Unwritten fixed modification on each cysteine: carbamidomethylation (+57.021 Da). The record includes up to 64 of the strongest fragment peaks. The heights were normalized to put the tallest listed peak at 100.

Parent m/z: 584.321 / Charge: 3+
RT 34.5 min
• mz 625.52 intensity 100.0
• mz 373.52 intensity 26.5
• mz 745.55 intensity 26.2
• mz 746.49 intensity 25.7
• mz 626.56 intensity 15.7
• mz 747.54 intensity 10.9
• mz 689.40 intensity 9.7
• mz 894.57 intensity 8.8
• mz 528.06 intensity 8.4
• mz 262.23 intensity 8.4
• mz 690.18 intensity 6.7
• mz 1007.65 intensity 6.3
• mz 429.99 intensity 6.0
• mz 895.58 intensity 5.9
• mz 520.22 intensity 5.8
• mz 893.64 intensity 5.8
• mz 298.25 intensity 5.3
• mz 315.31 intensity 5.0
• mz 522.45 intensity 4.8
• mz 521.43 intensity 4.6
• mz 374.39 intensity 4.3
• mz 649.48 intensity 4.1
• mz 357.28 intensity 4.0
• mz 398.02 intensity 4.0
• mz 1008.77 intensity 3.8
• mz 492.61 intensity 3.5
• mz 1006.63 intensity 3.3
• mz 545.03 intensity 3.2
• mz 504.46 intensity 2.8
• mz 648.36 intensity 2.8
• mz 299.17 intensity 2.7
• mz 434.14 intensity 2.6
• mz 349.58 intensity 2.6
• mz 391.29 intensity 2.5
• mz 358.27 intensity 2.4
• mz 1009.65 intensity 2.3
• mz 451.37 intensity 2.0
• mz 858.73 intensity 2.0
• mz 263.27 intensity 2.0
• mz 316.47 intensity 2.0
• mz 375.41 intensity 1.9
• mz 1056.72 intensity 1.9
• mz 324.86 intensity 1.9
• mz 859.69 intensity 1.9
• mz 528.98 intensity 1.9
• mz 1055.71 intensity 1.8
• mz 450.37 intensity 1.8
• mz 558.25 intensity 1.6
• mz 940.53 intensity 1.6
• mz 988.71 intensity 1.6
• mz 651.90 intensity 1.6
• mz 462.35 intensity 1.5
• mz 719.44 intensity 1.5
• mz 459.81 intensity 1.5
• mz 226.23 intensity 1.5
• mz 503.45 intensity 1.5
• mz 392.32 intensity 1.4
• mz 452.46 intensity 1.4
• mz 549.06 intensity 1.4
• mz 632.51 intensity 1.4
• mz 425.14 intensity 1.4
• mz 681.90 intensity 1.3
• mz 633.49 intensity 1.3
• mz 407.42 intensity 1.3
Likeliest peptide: STWKPPPVIPKEESR
How sure: firm, 99%
Also possible: none
Formula: C80H127N21O23 | Explained intensity: 29% | Bond coverage: 9 of 14 | From protein: Radial spoke head 6 homolog A (RSPH6A, A0A287AGL6) | Taxon: Sus scrofa | Neutral mass: 1749.941 Da | Residues whose order the peaks leave open: S1-W3, K4-P6, S14-R15
Fragment annotation: 262.23 [y2], 357.28 [b3-H2O], 373.52 [y6 2+], 391.29 [y3], 398.02 [b7 2+], 429.99 [y7 2+], 520.22 [y4], 528.06 [y9 2+], 648.36 [y5], 689.40 [y12 2+], 745.55 [y6 or b13 2+], 893.64 [b8], 1006.63 [b9]

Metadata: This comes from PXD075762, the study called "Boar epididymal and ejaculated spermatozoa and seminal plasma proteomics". The specimen is from Sus scrofa domesticus. Recorded for this sample: strain: Pietrain; material: ejaculated spermatozoa; health: mature fertile; fraction: gel band 3; extract: SDS extraction, SDS-PAGE in-gel tryptic digest. Enzymatic digestion was performed using trypsin. Instrument: LTQ Orbitrap Velos, CID. Fragment tolerance: 0.5 m/z.